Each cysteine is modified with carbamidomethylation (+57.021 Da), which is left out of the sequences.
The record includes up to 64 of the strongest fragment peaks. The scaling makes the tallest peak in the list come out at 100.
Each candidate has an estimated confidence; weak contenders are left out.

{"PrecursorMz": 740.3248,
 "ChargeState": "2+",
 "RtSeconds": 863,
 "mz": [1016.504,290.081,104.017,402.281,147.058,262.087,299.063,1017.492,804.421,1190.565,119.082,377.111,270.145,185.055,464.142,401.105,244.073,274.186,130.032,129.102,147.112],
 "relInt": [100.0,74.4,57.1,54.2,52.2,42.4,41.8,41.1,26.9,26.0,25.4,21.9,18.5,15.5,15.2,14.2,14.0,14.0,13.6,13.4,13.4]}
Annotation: none made
Possible identities: unknown
Observed mass: 1478.635 Da

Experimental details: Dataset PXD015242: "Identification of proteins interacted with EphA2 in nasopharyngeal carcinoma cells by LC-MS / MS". Source organism: Homo sapiens. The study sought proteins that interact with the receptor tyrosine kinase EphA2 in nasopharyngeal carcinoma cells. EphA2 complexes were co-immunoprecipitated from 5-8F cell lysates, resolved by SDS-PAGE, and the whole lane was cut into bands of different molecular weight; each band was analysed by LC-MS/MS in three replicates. Conditions of this sample: strain: 5-8F nasopharyngeal carcinoma cell line; material: cell lysate; health: nasopharyngeal carcinoma; extract: anti-EphA2 co-immunoprecipitate, SDS-PAGE in-gel tryptic digest. The protein sample was treated with trypsin for digestion. Instrument: Q Exactive (fragmentation by HCD).